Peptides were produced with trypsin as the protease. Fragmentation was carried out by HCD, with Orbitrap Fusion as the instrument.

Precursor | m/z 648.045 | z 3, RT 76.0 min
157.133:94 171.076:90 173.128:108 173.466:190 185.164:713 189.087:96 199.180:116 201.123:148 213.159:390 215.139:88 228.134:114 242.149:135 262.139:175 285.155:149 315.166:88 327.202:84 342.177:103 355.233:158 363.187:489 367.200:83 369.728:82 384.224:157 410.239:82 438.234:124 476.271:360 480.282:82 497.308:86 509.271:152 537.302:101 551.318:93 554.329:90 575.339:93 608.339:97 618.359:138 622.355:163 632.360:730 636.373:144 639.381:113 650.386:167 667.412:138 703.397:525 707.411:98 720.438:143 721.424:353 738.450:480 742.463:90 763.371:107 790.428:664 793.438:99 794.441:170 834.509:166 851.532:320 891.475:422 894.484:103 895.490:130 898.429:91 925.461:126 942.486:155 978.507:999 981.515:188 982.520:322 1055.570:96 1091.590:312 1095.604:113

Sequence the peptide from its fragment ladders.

The precursor ion (m/z 648.045, charge 3+) has a neutral mass of 1941.113 Da.

y series read C-terminus first; origin at water plus a proton (19.018):
y2 262.139: +243.121 = a gap consistent with D + K, or R + S
y3 363.187: +101.048 = T
y4 476.271: +113.084 = L/I
y5 575.339: +99.068 = V
y6 632.360: +57.021 = G
y7 703.397: +71.037 = A
y8 790.428: +87.031 = S
y9 891.475: +101.047 = T
y10 978.507: +87.032 = S
y11 1091.590: +113.083 = L/I
MH+ exceeds the last y ion by 850.53, corresponding to a gap (residues unknown)

b series | from N-terminus | start H+ (1.007):
b2 213.159: +212.152 = a gap consistent with L/I + V
b3 327.202: +114.043 = N
b4 384.224: +57.022 = G
b5 497.308: +113.084 = L/I
b6 554.329: +57.021 = G
b7 667.412: +113.083 = L/I
b8 738.450: +71.038 = A
b9 851.532: +113.082 = L/I

Reading, N- to C-terminus: [212.152]NGLGLALLSTSAGVLT[243.121] (unresolved stretches are given as masses). L = Leu or Ile.

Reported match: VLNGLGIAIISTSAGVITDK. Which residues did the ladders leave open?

Gap 212.152 -> VL (212.152)
Gap 243.121 -> DK (243.122)
The whole peptide comes to 1941.115 Da, against 1941.113 measured.

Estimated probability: 0.99
Explained peaks:
ion	m/z
y10	978.507
y6	632.360
a2	185.164
y8	790.428
y7	703.397
y3	363.187
b8	738.450
y9	891.475
b2	213.159
y4	476.271
b8-NH3	721.424
b9	851.532
y11	1091.590
y2	262.139
b7-NH3	650.386
b9-NH3	834.509
LGIA internal	355.233
b4	384.224
LNG internal	285.155
IS internal	201.123
b8-H2O	720.438
b7	667.412
GIA internal	242.149
LN internal	228.134
IS-CO internal	173.128
NGLG internal	342.177
b6-NH3	537.302
ST internal	189.087
y5	575.339
ST-H2O internal	171.076
b6	554.329
IT internal	215.139
SAGV internal	315.166
b5	497.308
b3	327.202
b4-NH3	367.200
b5-NH3	480.282